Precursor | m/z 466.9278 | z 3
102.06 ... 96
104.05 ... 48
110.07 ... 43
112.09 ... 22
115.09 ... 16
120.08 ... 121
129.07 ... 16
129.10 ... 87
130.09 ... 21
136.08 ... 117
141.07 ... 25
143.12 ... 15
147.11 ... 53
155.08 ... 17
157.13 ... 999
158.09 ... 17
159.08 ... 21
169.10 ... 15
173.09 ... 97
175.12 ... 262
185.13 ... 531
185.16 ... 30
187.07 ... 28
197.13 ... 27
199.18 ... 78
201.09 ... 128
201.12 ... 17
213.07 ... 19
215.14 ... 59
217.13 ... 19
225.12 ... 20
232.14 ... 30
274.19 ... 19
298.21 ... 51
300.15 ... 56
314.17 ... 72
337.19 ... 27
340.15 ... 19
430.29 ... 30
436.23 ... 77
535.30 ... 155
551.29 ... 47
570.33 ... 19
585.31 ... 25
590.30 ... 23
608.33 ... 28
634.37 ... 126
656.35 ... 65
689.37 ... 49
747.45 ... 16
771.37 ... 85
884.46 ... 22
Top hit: ALIAELDAGDRVR [confident]
Modified residues: none; Cleavages seen: 6 of 12; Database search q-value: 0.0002
Labelled peaks: 102.06 is E immonium, 112.09 is R-NH3 immonium, 129.07 is AG internal, 157.13 is a2, 158.09 is y1-NH3, 159.08 is DA-CO internal, 173.09 is AE-CO internal, 175.12 is y1, 185.13 is b2, 187.07 is DA internal, 201.09 is AE internal, 274.19 is y2, 298.21 is b3, 300.15 is LDA internal, 314.17 is IAE internal, 337.19 is y6 2+, 430.29 is y3, 551.29 is y10 2+, 585.31 is y5-NH3, 656.35 is y6-NH3, 771.37 is y7-NH3, 884.46 is y8-NH3

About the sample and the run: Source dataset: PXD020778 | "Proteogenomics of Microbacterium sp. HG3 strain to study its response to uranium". Taxon: Microbacterium sp. Experimental condition: strain: HG3. enzyme=trypsin. Acquisition instrument: Q Exactive HF.